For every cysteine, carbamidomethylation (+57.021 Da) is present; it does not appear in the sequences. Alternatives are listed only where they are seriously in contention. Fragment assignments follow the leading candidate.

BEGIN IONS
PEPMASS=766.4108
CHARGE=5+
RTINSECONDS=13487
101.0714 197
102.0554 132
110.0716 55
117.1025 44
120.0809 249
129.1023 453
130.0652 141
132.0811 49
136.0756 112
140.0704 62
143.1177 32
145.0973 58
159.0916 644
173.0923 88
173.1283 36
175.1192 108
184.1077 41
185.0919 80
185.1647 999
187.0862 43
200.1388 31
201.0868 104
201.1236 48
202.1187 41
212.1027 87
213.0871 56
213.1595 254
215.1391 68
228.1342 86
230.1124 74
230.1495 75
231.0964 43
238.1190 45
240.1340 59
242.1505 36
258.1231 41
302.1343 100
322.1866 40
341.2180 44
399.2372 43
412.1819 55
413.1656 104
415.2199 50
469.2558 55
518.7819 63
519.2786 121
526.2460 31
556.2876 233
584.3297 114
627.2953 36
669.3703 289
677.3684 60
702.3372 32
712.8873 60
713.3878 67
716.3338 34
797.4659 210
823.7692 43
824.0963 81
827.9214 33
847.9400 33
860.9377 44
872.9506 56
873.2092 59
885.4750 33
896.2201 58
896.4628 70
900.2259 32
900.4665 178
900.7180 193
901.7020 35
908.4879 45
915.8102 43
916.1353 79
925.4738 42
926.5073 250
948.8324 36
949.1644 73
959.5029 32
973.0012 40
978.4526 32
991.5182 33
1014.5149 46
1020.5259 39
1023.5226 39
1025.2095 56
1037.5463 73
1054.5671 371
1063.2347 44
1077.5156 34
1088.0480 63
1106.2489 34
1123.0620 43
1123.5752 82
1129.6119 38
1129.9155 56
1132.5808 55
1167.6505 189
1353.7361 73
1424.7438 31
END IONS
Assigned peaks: Imm-Q at 101.07, Imm-E at 102.06, Imm-F at 120.08, TA-CO internal at 145.10, Imm-W at 159.09, TA internal at 173.09, LS-CO internal at 173.13, y1 at 175.12, a2 at 185.16, VQ-CO internal at 200.14, AE internal at 201.09, LS internal at 201.12, QT-CO internal at 202.12, QT-H2O internal at 212.10, TE-H2O internal at 213.09, b2 at 213.16, LT internal at 215.14, VQ internal at 228.13, QT internal at 230.11, TK internal at 230.15, TE internal at 231.10, LQ internal at 242.15, AW internal at 258.12, TAE internal at 302.13, y2 at 322.19, b3 at 341.22, y6 2+ at 399.24, TAEL internal at 415.22, y3 at 469.26, y8-H2O 2+ at 518.78, y8-NH3 2+ at 519.28, y4 at 556.29, y9 2+ at 584.33, y5 at 669.37, y10 2+ at 677.37, y11 2+ at 712.89, y11 2+ 13C at 713.39, y6 at 797.47, y20 3+ at 823.77, y20 3+ 13C at 824.10, y7 at 926.51, y23 3+ at 948.83, y23 3+ 13C at 949.16, y24 3+ at 991.52, y25 3+ at 1025.21, y8-NH3 at 1037.55, y8 at 1054.57, y9 at 1167.65, y10 at 1353.74
What it could be:
1) LVQTAELTKVFEIRTTDDLTEAWLQEKLSFFR - 0.99
Calculated mass: 3827.0145 Da; Error: +0.8 ppm; Share of listed intensity explained: 66%; Backbone bonds with an ion: 17 of 31; Organism: Homo sapiens

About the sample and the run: The analysed material came from Homo sapiens. Protein digestion was performed with trypsin. The data were collected using HCD fragmentation.